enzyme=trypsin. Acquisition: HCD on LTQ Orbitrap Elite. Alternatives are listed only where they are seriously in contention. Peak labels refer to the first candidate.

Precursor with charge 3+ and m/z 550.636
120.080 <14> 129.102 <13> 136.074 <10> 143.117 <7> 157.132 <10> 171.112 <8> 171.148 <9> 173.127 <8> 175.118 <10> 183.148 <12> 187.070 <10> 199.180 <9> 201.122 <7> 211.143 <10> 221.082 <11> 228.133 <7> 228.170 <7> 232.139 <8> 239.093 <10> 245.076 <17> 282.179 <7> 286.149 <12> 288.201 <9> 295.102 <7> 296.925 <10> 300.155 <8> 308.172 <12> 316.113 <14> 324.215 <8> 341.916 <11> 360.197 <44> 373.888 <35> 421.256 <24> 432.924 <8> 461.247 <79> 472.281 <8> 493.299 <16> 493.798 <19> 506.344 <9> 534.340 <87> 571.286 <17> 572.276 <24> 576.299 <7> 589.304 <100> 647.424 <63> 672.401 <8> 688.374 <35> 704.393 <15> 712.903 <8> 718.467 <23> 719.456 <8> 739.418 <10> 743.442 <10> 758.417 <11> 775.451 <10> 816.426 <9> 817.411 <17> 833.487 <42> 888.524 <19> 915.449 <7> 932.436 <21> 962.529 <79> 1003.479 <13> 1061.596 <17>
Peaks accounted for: 175.118 = y1 +R; 232.139 = y2 +G; 360.197 = y4 +GA; 461.247 = y5 +T; 589.304 = y6 +Q; 688.374 = y7 +V; 817.411 = y8 +E; 932.436 = y9 +D; 1003.479 = y10 +A; 308.172 = b3 +HGI; 421.256 = b4 +L; 534.340 = b5 +L; 647.424 = b6 +I; 324.215 = b6 2+; 718.467 = b7 +A; 833.487 = b8 +D; 962.529 = b9 +E; 1061.596 = b10 +V; 286.149 = y3-NH3; 572.276 = y6-NH3; 506.344 = a5; 143.117 = GI-CO internal; 171.112 = GI internal; 187.070 = AD internal; 228.133 = VQ internal; 245.076 = DE internal; 300.155 = IAD internal; 316.113 = ADE internal
First choice: HGILLIADEVQTGAGR
Conf.: confident, 99%
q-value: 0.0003
Precursor neutral mass: 1648.886 Da